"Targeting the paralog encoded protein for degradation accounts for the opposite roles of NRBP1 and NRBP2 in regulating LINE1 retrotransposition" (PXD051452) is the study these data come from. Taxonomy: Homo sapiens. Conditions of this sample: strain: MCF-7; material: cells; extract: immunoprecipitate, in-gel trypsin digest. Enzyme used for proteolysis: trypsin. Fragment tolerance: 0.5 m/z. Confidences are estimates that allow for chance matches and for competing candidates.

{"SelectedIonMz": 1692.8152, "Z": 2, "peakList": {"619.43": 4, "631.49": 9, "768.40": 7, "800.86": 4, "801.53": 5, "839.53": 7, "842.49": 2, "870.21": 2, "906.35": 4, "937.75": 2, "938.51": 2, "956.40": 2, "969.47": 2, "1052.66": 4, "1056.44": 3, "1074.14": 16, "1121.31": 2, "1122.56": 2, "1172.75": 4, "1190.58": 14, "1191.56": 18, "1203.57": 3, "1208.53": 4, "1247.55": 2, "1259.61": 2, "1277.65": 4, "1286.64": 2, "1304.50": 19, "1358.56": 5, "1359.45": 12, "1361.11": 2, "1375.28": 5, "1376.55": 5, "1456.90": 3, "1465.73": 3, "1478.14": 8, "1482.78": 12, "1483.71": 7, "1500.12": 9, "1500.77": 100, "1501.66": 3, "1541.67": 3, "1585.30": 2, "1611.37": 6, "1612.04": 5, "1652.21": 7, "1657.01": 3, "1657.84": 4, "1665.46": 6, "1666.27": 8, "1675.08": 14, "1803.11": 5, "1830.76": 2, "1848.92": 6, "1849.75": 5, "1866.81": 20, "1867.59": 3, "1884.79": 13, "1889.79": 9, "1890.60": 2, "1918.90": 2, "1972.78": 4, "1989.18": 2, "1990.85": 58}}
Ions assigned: 1500.77 -> y14; 1990.85 -> y19; 1866.81 -> b19-H2O; 1304.50 -> y12; 1191.56 -> b12-NH3; 1190.58 -> b12-H2O; 1884.79 -> b19; 1482.78 -> y14-H2O; 631.49 -> y6; 1889.79 -> y18; 768.40 -> y7; 839.53 -> y8; 1375.28 -> y27(2+); 1052.66 -> y10; 1972.78 -> y19-H2O; 906.35 -> b9-NH3; 1208.53 -> b12; 1277.65 -> b13-H2O; 619.43 -> b6-NH3; 1541.67 -> y30(2+); 1203.57 -> y11; 1501.66 -> y14 iso1; 1456.90 -> y28(2+); 1890.60 -> y18 iso1; 1286.64 -> y12-H2O
Top candidate: QSSGLYSLSSVVSVTSSSQPVTC(triox)NVAHPATNTK
Conf.: fairly high, 90%
Modified residues: trioxidation on C23
Precursor mass error: +0.2 ppm
Intensity explained: 64%
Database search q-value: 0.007
Residues the ladder does not order: Q1-S3, G4-L5, S7-V12, S13-V14, S16-Q19, P20-V21, N24-V25, P28-K33